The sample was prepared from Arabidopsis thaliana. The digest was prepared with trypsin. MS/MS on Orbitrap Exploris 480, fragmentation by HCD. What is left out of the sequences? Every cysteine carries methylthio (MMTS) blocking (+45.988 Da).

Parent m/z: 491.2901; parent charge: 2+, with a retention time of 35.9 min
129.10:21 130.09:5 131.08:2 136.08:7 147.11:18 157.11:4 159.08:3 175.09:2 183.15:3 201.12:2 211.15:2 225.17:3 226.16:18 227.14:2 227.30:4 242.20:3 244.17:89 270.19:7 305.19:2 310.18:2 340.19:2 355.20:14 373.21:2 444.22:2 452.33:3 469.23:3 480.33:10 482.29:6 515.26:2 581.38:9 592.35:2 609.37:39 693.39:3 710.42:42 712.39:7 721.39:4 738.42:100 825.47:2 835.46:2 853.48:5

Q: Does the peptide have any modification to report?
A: Negative.

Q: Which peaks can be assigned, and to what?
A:
y1 +K: 147.11
y2 +P: 244.17
y3 +E: 373.21
y6 +PLE: 712.39
y7 +I: 825.47
b2 +RI: 270.19
b4 +PL: 480.33
b5 +E: 609.37
b5^2: 305.19
b6 +E: 738.42
y1-H2O: 129.10
y1-NH3: 130.09
y2-H2O: 226.16
y2-NH3: 227.14
y3-H2O: 355.20
b5-NH3: 592.35
b6-NH3: 721.39
a2: 242.20
a4: 452.33
a5: 581.38
a6: 710.42
p-H2O^2: 482.29
int(IP-CO): 183.15
int(IP): 211.15
int(PLE): 340.19
int(PLEE): 469.23

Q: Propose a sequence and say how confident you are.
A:
1. RIPLEEPK, 99%

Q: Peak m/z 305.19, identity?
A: The peak at m/z 305.19 is the ion b5^2, which here means the first 5 residues (RIPLE), charge 2+.

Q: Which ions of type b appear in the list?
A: b2, b4, b5 and b6.